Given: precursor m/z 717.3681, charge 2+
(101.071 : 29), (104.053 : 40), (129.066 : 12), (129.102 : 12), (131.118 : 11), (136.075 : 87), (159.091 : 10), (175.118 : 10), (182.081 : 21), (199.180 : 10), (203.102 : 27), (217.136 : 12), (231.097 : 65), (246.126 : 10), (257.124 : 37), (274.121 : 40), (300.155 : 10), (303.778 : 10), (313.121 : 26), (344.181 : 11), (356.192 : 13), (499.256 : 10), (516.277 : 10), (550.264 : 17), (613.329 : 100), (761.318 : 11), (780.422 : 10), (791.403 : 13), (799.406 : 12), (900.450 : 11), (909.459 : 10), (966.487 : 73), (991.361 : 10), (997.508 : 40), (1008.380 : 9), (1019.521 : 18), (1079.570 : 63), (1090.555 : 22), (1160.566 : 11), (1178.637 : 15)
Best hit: TEIADIQLSQMGK (90%)
Chemical formula: C60H104N16O22S | Monoisotopic mass: 1432.7232 Da | Precursor error: -1.1 ppm | Intensity explained: 27% | Bonds covered: 5 of 12 | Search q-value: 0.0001 | Protein match: Vacuolar-sorting protein SNF8 (LOC116306148, A0A6P8J358) | Protein positions: 26-38
Annotated peaks: y5+ at 550.264; y7+ +QL at 791.403; y9+ +DI at 1019.521; y10+ +A at 1090.555; b2+ +TE at 231.097; b3+ +I at 344.181; y1-H2O+ at 129.102; a2+ at 203.102; internal IAD at 300.155; imm Q at 101.071; imm M at 104.053
Likely co-fragmented peptide: AGQVLGEEVYTLR [z=2] - b2+ at 129.066; y1+ at 175.118; b3+ at 257.124; b4+ at 356.192; y6+ at 780.422; y8+ at 966.487; y9+ at 1079.570; y10+ at 1178.637

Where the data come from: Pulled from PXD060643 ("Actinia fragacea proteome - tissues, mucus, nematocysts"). This one is from Actinia fragacea. Sample details: material: nematocysts; extract: SDT buffer protein extract, trypsin digest. Peptides were produced with trypsin as the protease. The mass spectrometer was Q Exactive HF.